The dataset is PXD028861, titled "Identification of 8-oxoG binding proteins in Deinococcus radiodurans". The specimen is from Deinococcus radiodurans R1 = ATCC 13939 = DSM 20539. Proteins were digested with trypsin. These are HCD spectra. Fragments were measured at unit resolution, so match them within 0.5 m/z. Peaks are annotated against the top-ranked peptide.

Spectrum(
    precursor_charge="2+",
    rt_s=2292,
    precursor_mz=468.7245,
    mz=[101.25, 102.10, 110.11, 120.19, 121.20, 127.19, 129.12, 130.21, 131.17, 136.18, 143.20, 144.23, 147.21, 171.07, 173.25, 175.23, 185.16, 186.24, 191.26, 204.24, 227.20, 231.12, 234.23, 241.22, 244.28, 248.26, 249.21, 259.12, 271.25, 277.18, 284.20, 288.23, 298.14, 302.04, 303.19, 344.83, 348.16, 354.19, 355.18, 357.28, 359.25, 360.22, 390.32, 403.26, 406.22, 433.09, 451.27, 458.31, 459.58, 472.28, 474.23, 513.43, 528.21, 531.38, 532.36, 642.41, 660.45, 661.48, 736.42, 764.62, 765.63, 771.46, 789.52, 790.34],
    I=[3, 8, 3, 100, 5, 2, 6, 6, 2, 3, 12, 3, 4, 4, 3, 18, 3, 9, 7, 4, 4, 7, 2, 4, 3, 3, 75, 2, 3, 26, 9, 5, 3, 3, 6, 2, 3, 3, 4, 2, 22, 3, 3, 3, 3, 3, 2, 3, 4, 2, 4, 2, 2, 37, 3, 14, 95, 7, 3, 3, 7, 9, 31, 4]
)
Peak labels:
175.23,y1
288.23,y2
359.25,y3
531.38,y5
660.45,y6
789.52,y7
277.18,b2
406.22,b3
271.25,y2-NH3
513.43,y5-H2O
642.41,y6-H2O
771.46,y7-H2O
259.12,b2-H2O
249.21,a2
360.22,y3 M+1
532.36,y5 M+1
661.48,y6 M+1
790.34,y7 M+1
Putative peptide: FEEGDALR (almost certain, 99%)
Cleavages seen: 6 of 7
Protein match: Demethylmenaquinone methyltransferase (menG, Q9RRT0)